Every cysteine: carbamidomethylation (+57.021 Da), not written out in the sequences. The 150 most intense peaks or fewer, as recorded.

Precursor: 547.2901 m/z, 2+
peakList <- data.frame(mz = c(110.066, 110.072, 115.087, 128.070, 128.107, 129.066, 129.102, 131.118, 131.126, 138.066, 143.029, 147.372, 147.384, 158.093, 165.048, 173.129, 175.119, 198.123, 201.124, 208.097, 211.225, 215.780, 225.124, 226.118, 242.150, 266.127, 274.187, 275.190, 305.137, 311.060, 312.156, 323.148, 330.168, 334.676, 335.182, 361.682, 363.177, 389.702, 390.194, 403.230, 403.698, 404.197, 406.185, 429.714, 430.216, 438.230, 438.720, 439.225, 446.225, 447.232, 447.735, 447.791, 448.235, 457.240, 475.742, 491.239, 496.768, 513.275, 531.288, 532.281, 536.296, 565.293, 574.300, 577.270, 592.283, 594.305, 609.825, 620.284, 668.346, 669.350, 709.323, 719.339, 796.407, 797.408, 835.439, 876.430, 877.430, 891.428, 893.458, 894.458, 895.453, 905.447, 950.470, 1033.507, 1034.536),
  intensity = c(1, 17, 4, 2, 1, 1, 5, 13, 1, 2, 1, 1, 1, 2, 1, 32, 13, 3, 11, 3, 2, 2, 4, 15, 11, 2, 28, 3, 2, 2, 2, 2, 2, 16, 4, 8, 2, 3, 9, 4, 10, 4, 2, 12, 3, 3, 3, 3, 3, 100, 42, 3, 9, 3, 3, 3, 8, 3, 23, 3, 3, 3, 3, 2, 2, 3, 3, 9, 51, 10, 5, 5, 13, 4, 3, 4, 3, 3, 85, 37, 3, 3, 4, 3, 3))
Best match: TVPQHQEVR
Posterior probability: 99%
Other candidates: -
Calculated monoisotopic mass: 1092.5676 Da
Explained intensity: 75%
Bond coverage: 8 of 8
Protein: HCLS1-binding protein 3 (HS1BP3, Q53T59)
Position in protein: 23-31
Assigned peaks:
y7^2+	447.232
y7	893.458
y5	668.346
y7^2+ isotope	447.735
y7 isotope	894.458
a2	173.129
y2	274.187
y4	531.288
imm H	110.072
y5^2+	334.676
int(PQ)	226.118
y1	175.119
y6	796.407
b2	201.124
y5 isotope	669.350
y7^2+ 2nd isotope	448.235
y6-NH3^2+	390.194
y8^2+	496.768
y3	403.230
y7-NH3	876.430
y6 isotope	797.408
int(PQ-CO)	198.123
int(PQHQ)	491.239
y7-NH3^2+	438.720
y7-NH3 isotope	877.430
y4-H2O	513.275
y7-NH3^2+ isotope	439.225
y2 isotope	275.190
y6-H2O^2+	389.702
y7-H2O^2+	438.230
int(QH)	266.127
int(PQH)	363.177
y1-NH3	158.093

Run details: Taxonomy: Homo sapiens. For these spectra the fragmentation method was HCD.